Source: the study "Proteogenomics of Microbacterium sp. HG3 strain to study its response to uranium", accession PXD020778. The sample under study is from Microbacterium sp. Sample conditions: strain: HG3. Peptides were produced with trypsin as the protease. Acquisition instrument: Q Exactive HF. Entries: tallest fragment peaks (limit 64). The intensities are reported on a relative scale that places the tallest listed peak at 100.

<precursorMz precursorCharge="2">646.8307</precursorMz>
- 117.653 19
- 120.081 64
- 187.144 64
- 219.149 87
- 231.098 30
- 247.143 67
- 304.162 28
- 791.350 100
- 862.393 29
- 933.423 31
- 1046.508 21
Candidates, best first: {"VFLAAPTSSDER": "90%"}
Elemental formula: C56H89N15O20; Calculated mass: 1291.6408 Da; Intensity explained: 79%; Bond coverage: 5 of 11; Measured neutral mass: 1291.647 Da
Explained peaks:
- 117.653 19 unassigned
- 120.081 64 imm(F)
- 187.144 64 unassigned
- 219.149 87 a2+
- 231.098 30 unassigned
- 247.143 67 b2+
- 304.162 28 y2+
- 791.350 100 y7+
- 862.393 29 y8+
- 933.423 31 y9+
- 1046.508 21 y10+